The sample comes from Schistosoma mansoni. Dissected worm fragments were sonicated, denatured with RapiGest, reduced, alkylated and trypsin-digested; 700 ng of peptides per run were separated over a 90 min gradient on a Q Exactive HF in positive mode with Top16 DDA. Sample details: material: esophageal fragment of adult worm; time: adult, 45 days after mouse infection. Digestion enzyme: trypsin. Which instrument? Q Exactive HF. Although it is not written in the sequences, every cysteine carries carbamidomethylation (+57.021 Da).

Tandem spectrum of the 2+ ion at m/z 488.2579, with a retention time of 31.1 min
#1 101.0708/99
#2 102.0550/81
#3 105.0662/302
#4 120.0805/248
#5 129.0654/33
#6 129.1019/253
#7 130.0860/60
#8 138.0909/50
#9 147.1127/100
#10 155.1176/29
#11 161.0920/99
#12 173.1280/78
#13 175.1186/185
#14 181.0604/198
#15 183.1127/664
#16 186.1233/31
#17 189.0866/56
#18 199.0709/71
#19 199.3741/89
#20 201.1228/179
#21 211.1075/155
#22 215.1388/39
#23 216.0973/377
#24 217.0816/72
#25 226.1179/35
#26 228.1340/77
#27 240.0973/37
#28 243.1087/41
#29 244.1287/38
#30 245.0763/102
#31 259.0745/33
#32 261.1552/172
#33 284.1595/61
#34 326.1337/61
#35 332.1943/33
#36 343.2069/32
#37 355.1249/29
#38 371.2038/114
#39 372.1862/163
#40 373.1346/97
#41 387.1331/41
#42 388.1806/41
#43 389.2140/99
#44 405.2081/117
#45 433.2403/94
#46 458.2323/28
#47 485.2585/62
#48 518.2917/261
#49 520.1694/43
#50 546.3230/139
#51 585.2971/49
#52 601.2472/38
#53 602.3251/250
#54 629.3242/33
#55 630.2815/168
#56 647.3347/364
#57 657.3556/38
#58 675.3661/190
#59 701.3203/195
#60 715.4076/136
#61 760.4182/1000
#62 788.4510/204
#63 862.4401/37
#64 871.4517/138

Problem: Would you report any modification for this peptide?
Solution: The answer is no.

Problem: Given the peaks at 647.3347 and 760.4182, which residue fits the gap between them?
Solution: For a gap of 113.0835, the match is leucine or isoleucine (L/I), with residue mass 113.0841.

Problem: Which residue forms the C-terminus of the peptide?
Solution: Arginine, symbol R.

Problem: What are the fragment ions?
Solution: 760.42: y_6, 216.10: b_2, 647.33: y_5, 518.29: y_4, 175.12: y_1, 871.45: y_7-17, 405.21: y_3, 101.07: immonium Q, 102.06: immonium E, 199.07: b_2-17, 388.18: y_3-17, 629.32: y_5-18

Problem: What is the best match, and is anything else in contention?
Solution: SQLEITER
Estimated probability: 0.99
Likely interfering peptide: EVDEQM(ox)LNVQNK/3 at m/z 488.23, with 147.11: y_1, 261.16: y_2, 389.21: y_3, 601.25: b_5, 602.33: y_5, 715.41: y_6, 862.44: y_7